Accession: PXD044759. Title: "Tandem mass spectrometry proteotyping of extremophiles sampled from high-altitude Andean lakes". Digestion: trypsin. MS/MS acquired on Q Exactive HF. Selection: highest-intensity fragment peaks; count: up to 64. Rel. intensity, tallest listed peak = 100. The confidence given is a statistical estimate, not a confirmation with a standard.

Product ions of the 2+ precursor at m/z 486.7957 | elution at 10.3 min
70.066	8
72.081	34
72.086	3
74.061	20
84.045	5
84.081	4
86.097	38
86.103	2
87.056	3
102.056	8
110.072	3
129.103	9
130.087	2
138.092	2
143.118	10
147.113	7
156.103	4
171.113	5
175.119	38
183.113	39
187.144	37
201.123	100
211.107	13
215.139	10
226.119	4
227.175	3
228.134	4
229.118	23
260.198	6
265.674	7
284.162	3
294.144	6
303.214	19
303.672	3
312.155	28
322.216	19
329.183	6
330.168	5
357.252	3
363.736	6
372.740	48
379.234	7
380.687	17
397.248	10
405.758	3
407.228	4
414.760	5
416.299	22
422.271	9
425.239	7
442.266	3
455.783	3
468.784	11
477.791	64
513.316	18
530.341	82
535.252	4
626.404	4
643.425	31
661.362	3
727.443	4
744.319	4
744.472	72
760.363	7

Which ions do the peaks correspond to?
175.119 y1 +R, 303.214 y2 +K, 416.299 y3 +I, 530.341 y4 +N, 265.674 y4 2+, 643.425 y5 +L, 322.216 y5 2+, 744.472 y6 +T, 372.740 y6 2+, 422.271 y7 2+ +V, 229.118 b2 +EV, 330.168 b3 +T, 513.316 y4-NH3, 626.404 y5-NH3, 727.443 y6-NH3, 363.736 y6-H2O 2+, 211.107 b2-H2O, 312.155 b3-H2O, 425.239 b4-H2O, 102.056 a1, 201.123 a2, 477.791 p-H2O 2+, 187.144 internal-TL-CO, 215.139 internal-TL, 228.134 internal-LN, 329.183 internal-TLN, 442.266 internal-TLNI, 72.081 imm. V, 74.061 imm. T, 84.045 imm. E-H2O, 84.081 imm. K-NH3, 86.097 imm. L/I, 87.056 imm. N

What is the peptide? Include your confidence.
#1 EVTLNIKR, 0.99